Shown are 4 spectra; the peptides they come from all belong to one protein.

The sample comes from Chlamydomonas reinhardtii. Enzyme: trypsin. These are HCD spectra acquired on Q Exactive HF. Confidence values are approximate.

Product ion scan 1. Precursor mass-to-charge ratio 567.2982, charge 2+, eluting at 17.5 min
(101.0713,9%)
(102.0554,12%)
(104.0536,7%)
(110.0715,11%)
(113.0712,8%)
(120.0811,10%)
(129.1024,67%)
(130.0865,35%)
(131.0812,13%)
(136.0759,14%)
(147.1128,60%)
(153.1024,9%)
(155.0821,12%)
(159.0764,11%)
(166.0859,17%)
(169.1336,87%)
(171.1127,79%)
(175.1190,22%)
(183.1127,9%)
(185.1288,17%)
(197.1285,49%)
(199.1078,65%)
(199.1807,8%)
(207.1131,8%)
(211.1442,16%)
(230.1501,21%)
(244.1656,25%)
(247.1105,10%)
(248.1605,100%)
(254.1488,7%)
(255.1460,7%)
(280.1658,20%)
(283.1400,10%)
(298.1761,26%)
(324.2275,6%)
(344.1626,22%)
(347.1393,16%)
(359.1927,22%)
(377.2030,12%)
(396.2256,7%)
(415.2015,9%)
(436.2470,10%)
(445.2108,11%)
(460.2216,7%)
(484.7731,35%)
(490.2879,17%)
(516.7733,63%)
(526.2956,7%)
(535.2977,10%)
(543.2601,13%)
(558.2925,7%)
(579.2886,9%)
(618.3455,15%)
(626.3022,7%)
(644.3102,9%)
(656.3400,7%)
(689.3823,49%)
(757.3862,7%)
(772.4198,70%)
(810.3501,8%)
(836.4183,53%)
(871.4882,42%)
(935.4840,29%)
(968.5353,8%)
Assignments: 147.1128 (y1), 248.1605 (y2), 377.2030 (y3), 490.2879 (y4), 618.3455 (y5), 689.3823 (y6), 836.4183 (y7), 935.4840 (y8), 516.7733 (y9 2+), 199.1078 (b2), 298.1761 (b3), 445.2108 (b4), 644.3102 (b6), 757.3862 (b7), 129.1024 (y1-H2O), 130.0865 (y1-NH3), 230.1501 (y2-H2O), 359.1927 (y3-H2O), 772.4198 (y7-CH4SO), 871.4882 (y8-CH4SO), 968.5353 (y9-CH4SO), 484.7731 (y9-CH4SO 2+), 280.1658 (b3-H2O), 626.3022 (b6-H2O), 171.1127 (a2), 535.2977 (prec-CH4SO 2+), 558.2925 (prec-H2O 2+), 169.1336 (internal PV-CO), 197.1285 (internal PV), 247.1105 (internal VM[+15.9949]), 344.1626 (internal PVM[+15.9949]), 347.1393 (internal M[+15.9949]AQ), 415.2015 (internal PVM[+15.9949]A), 460.2216 (internal M[+15.9949]AQL), 543.2601 (internal PVM[+15.9949]AQ), 656.3400 (internal PVM[+15.9949]AQL), 101.0713 (immonium Q), 102.0554 (immonium E), 104.0536 (immonium M)
Suggested sequence: TPVM[+15.9949]AQLETK
Match confidence: 99%

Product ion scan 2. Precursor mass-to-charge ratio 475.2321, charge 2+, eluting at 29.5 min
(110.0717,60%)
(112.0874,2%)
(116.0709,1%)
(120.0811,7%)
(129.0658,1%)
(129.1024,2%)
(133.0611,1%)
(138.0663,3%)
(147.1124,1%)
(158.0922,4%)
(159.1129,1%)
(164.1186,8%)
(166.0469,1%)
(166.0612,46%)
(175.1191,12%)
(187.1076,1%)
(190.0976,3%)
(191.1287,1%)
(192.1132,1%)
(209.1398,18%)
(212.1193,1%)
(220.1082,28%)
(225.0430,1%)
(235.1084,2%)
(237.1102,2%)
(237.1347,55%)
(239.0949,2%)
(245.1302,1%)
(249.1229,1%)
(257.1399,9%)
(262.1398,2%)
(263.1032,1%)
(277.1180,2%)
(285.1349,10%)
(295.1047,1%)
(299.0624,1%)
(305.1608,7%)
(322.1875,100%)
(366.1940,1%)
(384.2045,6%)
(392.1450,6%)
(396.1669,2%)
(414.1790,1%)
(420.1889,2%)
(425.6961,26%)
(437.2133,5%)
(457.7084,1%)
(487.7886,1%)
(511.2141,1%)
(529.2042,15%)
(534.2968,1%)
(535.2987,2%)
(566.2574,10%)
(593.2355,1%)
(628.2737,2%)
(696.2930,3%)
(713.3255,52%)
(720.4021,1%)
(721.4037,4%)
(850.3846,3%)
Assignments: 175.1191 (y1), 322.1875 (y2), 437.2133 (y3), 566.2574 (y4), 713.3255 (y5), 850.3846 (y6), 425.6961 (y6 2+), 237.1347 (b2), 384.2045 (b3), 628.2737 (b5), 158.0922 (y1-NH3), 305.1608 (y2-NH3), 420.1889 (y3-NH3), 696.2930 (y5-NH3), 366.1940 (b3-H2O), 209.1398 (a2), 235.1084 (internal DF-CO), 249.1229 (internal FE-CO), 257.1399 (internal HF-CO), 263.1032 (internal DF), 277.1180 (internal FE), 285.1349 (internal HF), 392.1450 (internal FED), 396.1669 (internal HFE-H2O), 414.1790 (internal HFE), 529.2042 (internal HFED), 110.0717 (immonium H), 112.0874 (immonium R-NH3), 120.0811 (immonium F)
Suggested sequence: VHFEDFR
Match confidence: 99%

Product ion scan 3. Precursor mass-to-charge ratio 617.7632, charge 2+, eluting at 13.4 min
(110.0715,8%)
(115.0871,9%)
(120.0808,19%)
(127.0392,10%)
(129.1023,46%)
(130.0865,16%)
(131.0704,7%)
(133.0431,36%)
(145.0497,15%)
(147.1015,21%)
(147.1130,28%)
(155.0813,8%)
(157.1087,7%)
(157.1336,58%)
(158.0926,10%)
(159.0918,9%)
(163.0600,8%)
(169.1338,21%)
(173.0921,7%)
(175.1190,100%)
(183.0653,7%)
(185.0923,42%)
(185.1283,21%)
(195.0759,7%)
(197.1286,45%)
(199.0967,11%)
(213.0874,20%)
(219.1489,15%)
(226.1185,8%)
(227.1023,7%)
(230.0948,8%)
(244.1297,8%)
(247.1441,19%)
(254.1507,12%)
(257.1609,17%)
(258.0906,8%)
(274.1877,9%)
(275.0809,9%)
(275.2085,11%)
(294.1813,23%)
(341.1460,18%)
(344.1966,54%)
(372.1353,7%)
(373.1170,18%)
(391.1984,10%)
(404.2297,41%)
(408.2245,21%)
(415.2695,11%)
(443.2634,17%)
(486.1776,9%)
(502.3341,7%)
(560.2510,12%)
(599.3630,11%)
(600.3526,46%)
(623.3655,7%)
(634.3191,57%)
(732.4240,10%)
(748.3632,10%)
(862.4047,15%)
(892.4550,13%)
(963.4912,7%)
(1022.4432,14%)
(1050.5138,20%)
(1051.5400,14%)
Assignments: 147.1130 (y1), 294.1813 (y2), 408.2245 (y3), 634.3191 (y5), 748.3632 (y6), 862.4047 (y7), 1022.4432 (y8), 560.2510 (y9 2+), 213.0874 (b2), 373.1170 (b3), 129.1023 (y1-H2O), 130.0865 (y1-NH3), 391.1984 (y3-NH3), 195.0759 (b2-H2O), 185.0923 (a2), 341.1460 (internal NPE), 372.1353 (internal PC[+57.0215]N), 486.1776 (internal PC[+57.0215]NN), 120.0808 (immonium F), 133.0431 (immonium C(cam))
Suggested sequence: DPC[+57.0215]NNPENFK
Match confidence: 99%

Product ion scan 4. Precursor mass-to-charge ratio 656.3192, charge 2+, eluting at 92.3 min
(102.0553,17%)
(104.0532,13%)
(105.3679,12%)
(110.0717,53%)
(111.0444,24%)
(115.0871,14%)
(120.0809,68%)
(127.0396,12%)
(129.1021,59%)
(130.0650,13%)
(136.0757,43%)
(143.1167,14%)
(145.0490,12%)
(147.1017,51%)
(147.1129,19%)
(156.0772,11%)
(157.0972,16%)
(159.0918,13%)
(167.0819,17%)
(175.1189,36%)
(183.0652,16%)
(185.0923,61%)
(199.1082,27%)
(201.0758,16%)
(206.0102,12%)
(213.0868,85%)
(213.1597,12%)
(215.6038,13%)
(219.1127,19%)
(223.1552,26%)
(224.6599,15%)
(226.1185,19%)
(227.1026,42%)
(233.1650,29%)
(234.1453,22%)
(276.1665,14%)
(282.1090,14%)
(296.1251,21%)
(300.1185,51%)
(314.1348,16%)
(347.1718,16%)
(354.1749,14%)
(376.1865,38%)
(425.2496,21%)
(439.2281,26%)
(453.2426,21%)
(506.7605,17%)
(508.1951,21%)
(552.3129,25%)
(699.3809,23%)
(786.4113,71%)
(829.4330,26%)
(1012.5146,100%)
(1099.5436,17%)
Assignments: 175.1189 (y1), 276.1665 (y2), 439.2281 (y3), 552.3129 (y4), 699.3809 (y5), 786.4113 (y6), 1012.5146 (y8), 506.7605 (y8 2+), 1099.5436 (y9), 213.0868 (b2), 300.1185 (b3), 282.1090 (b3-H2O), 185.0923 (a2), 199.1082 (internal PE-CO), 227.1026 (internal PE), 296.1251 (internal SPE-H2O), 314.1348 (internal SPE), 102.0553 (immonium E), 120.0809 (immonium F), 136.0757 (immonium Y)
Suggested sequence: DPSPESFIYTR
Match confidence: 99%

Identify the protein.
EF-hand domain-containing protein (CHLRE_10g466650v5, A8I1S7).

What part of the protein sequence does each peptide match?
TPVMAQLETK (34-43), DPSPESFIYTR (44-54), DPCNNPENFK (66-75), VHFEDFR (202-208).

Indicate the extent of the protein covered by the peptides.
11% coverage, from 38 of 352 residues.